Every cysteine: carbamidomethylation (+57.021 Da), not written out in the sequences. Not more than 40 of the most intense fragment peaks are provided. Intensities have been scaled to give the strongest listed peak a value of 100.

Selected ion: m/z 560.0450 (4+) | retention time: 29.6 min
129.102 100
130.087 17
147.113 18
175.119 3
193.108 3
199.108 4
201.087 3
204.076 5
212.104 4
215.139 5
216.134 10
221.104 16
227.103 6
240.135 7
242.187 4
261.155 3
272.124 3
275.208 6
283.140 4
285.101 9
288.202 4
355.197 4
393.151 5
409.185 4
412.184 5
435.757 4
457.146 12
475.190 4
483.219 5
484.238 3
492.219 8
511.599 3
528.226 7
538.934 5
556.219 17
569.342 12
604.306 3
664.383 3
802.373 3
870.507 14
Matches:
1) M[Oxidation]HGDVPEKEISKPNAEALKK	90%
Mods: oxidation on M1; Chemical formula: C96H161N27O32S; Calculated monoisotopic mass: 2236.1522 Da; Share of listed intensity explained: 74%; Source protein: Formate--tetrahydrofolate ligase (fhs, Q73RR6); Position in protein: 334-353; Species: Treponema denticola; Residues whose order the peaks leave open: M1-H2, G3-D4, P6-K8, E9-K12, P13-L18
Annotation:
129.102  y1-18
130.087  y1-17
147.113  y1
221.104  b2-64
272.124  internal GDV
275.208  y2
283.140  internal PNA
285.101  b2
355.197  internal PEK
393.151  b4-64
409.185  internal HGDV
412.184  internal PNAE
435.757  y8^2+
457.146  b4
483.219  internal PNAEA
484.238  internal PEKE
492.219  b5-64
528.226  a5
556.219  b5
664.383  y12^2+
870.507  y8

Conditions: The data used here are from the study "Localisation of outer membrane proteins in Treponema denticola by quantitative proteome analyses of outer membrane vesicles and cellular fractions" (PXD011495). The biological source of the sample is Treponema denticola ATCC 35405. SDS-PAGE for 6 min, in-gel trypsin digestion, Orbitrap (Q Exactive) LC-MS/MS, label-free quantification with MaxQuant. Sample details: strain: ATCC 35405. The protein sample was treated with trypsin for digestion. Instrument and fragmentation method: Q Exactive, HCD.